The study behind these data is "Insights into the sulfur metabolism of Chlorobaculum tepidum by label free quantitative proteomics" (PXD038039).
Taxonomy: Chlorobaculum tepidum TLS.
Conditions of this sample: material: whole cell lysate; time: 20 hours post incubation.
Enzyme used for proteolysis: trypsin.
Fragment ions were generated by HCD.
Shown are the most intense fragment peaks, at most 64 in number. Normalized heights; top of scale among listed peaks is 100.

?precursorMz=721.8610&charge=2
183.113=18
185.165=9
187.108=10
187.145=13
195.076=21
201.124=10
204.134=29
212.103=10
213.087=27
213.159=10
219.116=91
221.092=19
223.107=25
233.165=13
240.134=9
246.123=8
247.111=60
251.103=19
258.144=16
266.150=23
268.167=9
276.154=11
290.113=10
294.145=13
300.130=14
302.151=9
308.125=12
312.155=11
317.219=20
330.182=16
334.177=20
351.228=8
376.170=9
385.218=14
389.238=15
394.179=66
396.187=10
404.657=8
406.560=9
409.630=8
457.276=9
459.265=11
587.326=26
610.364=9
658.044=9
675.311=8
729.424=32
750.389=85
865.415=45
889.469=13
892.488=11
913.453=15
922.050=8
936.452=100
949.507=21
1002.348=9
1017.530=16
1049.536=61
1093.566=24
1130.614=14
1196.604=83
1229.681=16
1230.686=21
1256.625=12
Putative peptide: M[Oxidation]VFIADYGAGNLR [near certain, 99%]
Modifications: oxidation on M1 | Chemical formula: C64H99N17O19S | Calculated mass: 1441.7024 Da | Precursor mass error: +3.5 ppm | Share of listed intensity explained: 52% | Bond coverage: 7 of 12 | Precursor neutral mass: 1441.707 Da
Ions assigned:
y4 459.265
y6 +GA 587.326
y7 +Y 750.389
y8 +D 865.415
y9 +A 936.452
y10 +I 1049.536
y11 +F 1196.604
b2 +M[Oxidation]V 247.111
b3 +F 394.179
y3-17 385.218
b2-64 183.113
b3-64 330.182
b3-18 376.170
b6-18 675.311
a2 219.116
YG internal 221.092
GAGN internal 300.130